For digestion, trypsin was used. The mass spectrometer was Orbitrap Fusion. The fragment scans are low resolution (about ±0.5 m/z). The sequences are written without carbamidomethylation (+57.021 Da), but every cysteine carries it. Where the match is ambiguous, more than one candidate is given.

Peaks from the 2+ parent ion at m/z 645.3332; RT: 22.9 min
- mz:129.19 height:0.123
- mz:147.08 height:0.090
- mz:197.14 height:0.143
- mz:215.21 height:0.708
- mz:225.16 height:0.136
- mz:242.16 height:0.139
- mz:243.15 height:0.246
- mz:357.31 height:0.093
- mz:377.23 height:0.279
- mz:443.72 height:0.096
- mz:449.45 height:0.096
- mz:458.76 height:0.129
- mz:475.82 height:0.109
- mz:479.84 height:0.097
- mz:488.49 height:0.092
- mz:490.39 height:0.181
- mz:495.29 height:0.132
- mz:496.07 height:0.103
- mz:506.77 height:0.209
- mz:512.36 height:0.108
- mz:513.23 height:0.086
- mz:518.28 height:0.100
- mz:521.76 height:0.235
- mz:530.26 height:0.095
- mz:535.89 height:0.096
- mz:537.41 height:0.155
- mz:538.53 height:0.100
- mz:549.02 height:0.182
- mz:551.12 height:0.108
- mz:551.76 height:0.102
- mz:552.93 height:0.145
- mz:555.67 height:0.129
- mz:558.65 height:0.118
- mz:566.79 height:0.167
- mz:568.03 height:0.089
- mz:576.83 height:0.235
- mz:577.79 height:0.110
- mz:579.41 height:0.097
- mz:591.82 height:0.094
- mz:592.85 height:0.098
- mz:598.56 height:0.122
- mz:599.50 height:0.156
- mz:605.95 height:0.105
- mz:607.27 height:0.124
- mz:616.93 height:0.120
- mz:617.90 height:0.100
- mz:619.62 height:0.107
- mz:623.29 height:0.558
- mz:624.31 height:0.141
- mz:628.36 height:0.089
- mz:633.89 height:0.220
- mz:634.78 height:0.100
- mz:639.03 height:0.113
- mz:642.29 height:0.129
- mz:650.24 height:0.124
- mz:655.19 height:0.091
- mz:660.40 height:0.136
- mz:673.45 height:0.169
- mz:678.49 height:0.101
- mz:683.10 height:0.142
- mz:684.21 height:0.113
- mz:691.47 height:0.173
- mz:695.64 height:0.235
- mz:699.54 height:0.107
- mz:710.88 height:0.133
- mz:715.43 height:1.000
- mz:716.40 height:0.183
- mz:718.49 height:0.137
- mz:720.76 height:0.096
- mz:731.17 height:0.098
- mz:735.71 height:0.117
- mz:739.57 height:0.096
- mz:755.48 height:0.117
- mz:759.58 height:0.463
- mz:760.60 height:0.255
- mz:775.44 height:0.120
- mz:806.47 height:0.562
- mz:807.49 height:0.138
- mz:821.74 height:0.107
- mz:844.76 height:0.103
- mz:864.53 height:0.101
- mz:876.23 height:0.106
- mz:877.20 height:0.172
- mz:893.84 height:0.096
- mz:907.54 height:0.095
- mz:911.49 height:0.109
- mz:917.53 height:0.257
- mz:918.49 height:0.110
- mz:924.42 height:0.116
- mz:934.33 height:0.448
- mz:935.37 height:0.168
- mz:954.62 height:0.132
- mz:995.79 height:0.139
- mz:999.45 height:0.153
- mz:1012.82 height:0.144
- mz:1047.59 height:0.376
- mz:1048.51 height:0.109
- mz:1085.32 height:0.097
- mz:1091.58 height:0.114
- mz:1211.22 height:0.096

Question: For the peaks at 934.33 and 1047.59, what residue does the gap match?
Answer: For a gap of 113.26, the match is leucine or isoleucine (L/I), with residue mass 113.08.

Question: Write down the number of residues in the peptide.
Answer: 11 amino acid residues.

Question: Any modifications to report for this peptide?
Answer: None.

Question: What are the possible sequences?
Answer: EILQDNSITEK
Confidence: 0.99
Next best: none found

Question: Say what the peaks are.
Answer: [(147.08, "y1"), (377.23, "y3"), (490.39, "y4"), (691.47, "y6"), (806.47, "y7"), (934.33, "y8"), (1047.59, "y9"), (243.15, "b2"), (599.50, "b5"), (129.19, "y1-H2O"), (225.16, "b2-H2O"), (215.21, "a2"), (807.49, "y7 isotope"), (935.37, "y8 isotope"), (1048.51, "y9 isotope")]

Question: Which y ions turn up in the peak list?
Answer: y1, y3, y4, y6, y7, y8 and y9.

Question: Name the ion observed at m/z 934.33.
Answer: mz=934.33; ion=y8; description=the last 8 residues (QDNSITEK), charge 1+

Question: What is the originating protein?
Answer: Chaperone protein HtpG (htpG, P57555), residues 337 to 347.

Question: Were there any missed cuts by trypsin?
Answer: Zero missed sites.